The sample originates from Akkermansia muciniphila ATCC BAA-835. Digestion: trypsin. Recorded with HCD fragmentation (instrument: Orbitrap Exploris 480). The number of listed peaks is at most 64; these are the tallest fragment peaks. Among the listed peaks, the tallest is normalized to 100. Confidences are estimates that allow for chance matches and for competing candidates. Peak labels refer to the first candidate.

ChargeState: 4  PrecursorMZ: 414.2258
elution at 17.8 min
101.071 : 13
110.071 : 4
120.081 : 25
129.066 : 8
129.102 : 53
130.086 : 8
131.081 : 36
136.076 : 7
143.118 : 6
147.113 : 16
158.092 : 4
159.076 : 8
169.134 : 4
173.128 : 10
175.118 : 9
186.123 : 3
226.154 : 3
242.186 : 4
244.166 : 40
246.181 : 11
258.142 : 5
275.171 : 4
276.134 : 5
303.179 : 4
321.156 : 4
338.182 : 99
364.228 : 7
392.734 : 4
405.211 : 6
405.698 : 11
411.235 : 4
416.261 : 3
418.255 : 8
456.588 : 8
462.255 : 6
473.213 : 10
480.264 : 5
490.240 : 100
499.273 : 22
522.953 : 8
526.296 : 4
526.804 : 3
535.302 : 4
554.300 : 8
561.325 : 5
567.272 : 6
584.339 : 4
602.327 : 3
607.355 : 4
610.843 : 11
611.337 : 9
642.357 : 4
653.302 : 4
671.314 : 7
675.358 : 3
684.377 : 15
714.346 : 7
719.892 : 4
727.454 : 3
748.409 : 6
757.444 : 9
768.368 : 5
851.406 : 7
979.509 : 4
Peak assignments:
- y1 +K, 147.113
- y2 +Q, 275.171
- y4 +YE, 567.272
- y5 +F, 714.346
- y6 +H, 851.406
- y7 +K, 979.509
- y8²⁺ +K, 554.300
- y9²⁺ +L, 610.843
- y10²⁺ +F, 684.377
- y10³⁺, 456.588
- y11²⁺ +A, 719.892
- y11³⁺, 480.264
- y12²⁺ +G, 748.409
- y12³⁺, 499.273
- y13³⁺ +A, 522.953
- b2 +SA, 159.076
- y1-H2O, 129.102
- y1-NH3, 130.086
- y2-NH3, 258.142
- y9-NH3²⁺, 602.327
- b9-NH3²⁺, 462.255
- b10-H2O²⁺, 535.302
- a2, 131.081
- internal-GAF, 276.134
- Q immonium, 101.071
- H immonium, 110.071
- F immonium, 120.081
- Y immonium, 136.076
Proposed sequence: SAGAFLKKHFYEQK
P(correct): 0.99
Elemental formula: C78H116N20O20
Calculated monoisotopic mass: 1652.8675 Da
Intensity explained: 42%
Cleavages seen: 12 of 13
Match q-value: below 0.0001
Protein match: Inositol-1-monophosphatase (Amuc_1242, B2URI2)
Precursor neutral mass: 1652.874 Da
Stretches of unproven order: Y11-E12